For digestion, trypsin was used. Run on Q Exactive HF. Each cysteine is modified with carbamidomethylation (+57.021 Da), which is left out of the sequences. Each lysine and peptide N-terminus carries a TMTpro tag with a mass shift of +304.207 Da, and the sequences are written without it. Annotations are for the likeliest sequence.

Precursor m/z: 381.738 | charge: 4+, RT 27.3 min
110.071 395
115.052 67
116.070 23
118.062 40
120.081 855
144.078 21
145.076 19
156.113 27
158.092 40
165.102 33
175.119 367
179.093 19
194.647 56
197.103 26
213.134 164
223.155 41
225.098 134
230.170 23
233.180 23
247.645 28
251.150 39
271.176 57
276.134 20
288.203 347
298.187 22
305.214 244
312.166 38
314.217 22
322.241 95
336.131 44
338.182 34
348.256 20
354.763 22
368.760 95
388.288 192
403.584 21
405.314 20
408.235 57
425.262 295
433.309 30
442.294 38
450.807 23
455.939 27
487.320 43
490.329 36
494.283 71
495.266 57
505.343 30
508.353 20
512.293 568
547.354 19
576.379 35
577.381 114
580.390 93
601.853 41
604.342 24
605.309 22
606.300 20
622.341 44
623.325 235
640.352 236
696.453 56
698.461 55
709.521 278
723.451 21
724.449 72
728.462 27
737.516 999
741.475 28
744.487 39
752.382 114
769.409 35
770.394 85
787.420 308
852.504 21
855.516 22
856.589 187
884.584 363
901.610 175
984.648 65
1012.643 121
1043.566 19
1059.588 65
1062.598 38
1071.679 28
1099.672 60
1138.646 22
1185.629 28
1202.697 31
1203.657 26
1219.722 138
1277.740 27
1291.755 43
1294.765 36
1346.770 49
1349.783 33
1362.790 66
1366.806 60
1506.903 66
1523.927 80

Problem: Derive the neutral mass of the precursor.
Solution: It is 1522.923 Da, since (m/z − 1.00728) × 4 gives that value.

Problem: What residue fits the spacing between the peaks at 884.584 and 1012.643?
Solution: Gap 128.059: glutamine (Q), residue mass 128.059.

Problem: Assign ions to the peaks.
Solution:
ion	m/z
y1	175.119
y2	288.203
y3	425.262
y3++	213.134
y4	512.293
y5	640.352
y6	787.420
b1	737.516
b2	884.584
b3	1012.643
b4	1099.672
y1-NH3	158.092
y2-NH3	271.176
y3-NH3	408.235
y4-H2O	494.283
y4-NH3	495.266
y4-H2O++	247.645
y5-H2O	622.341
y5-NH3	623.325
y5-NH3++	312.166
y6-H2O	769.409
y6-NH3	770.394
a1	709.521
a2	856.589
a3	984.648
a4	1071.679
prec	1523.927
int(SH-CO)	197.103
int(HI-CO)	223.155
int(SH)	225.098
int(HI)	251.150
int(FQ)	276.134
int(SHI)	338.182
immonium H	110.071
immonium F	120.081
whole tag	305.214

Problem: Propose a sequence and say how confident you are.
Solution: KFQSHIR
Confidence: 0.99

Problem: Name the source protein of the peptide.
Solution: IQ motif and Sec7 domain ArfGEF 2 (Iqsec2, A0A8I6GKX8), residues 839 to 845; it is shared, with other genes numbering 1.

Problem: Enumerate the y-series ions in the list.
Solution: y1, y2, y3, y4, y5 and y6.

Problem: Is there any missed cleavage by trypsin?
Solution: 1 skipped, after K1.

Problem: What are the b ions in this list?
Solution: b1, b2, b3 and b4.